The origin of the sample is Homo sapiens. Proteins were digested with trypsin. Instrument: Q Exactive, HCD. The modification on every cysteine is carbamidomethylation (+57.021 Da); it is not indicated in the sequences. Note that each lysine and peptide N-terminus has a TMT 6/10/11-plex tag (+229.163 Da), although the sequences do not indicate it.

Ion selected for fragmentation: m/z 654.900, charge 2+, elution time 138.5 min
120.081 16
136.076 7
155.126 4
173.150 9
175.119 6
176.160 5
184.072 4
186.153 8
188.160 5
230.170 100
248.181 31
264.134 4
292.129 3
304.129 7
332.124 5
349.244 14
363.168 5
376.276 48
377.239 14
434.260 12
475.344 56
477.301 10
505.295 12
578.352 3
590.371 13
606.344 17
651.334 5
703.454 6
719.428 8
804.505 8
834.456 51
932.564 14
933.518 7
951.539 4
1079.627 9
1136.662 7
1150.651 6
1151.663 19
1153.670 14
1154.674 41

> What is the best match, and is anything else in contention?
FGATLDVK [high]

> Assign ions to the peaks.
mz,ion
230.17,whole tag
475.34,y2
834.46,b6
376.28,y1
606.34,b4
120.08,immonium F
377.24,b1
932.56,y7
349.24,a1
590.37,y3
505.30,b3
434.26,b2
477.30,a3
804.51,y5
719.43,b5
933.52,b7
703.45,y4
578.35,a4

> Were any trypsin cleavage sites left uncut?
None were missed.

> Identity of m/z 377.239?
The peak at m/z 377.239 belongs to b1, i.e. the first residue (F), charge 1+.

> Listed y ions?
y1, y2, y3, y4, y5 and y7.

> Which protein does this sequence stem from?
Protein transport protein Sec23B (SEC23B, Q15437), residues 404 to 411.